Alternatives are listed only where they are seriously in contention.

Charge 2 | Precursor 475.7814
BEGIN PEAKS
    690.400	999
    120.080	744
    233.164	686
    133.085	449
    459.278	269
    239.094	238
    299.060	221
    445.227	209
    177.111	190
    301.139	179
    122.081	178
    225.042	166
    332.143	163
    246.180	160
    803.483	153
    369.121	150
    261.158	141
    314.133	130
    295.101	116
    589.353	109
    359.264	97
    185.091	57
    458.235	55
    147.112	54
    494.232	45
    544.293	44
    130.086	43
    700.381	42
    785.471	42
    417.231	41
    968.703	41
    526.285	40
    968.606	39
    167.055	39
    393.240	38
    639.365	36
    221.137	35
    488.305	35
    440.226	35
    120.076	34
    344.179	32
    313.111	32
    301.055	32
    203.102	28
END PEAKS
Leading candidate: FLTTEIVK
Est. probability: 0.99
Modified residues: none
Elemental formula: C45H75N9O13
Monoisotopic mass: 949.5484 Da
Error: -0.2 ppm
Bonds covered: 7 of 7
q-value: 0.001
Protein: Aurora kinase (SS50377_15398, V6LK39)
Protein positions: 292-299
Labelled peaks:
BEGIN PEAKS
    690.400	999 y6
    120.080	744 imm(F)
    233.164	686 a2
    133.085	449 ?
    459.278	269 ?
    239.094	238 ?
    299.060	221 ?
    445.227	209 int. LTTE
    177.111	190 ?
    301.139	179 ?
    122.081	178 ?
    225.042	166 ?
    332.143	163 int. TTE
    246.180	160 y2
    803.483	153 y7
    369.121	150 ?
    261.158	141 b2
    314.133	130 int. TTE-H2O
    295.101	116 ?
    589.353	109 y5
    359.264	97 y3
    185.091	57 int. TT-H2O
    458.235	55 ?
    147.112	54 y1
    494.232	45 ?
    544.293	44 ?
    130.086	43 y1-NH3
    700.381	42 ?
    785.471	42 y7-H2O
    417.231	41 ?
    968.703	41 ?
    526.285	40 ?
    968.606	39 ?
    167.055	39 ?
    393.240	38 y7-H2O++
    639.365	36 ?
    221.137	35 ?
    488.305	35 y4
    440.226	35 ?
    120.076	34 ?
    344.179	32 int. TEI
    313.111	32 ?
    301.055	32 ?
    203.102	28 int. TT
END PEAKS

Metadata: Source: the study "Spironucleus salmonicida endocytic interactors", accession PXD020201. The sample was taken from Spironucleus salmonicida. Digestion of the proteins employed trypsin. Instrument = Orbitrap Fusion Lumos.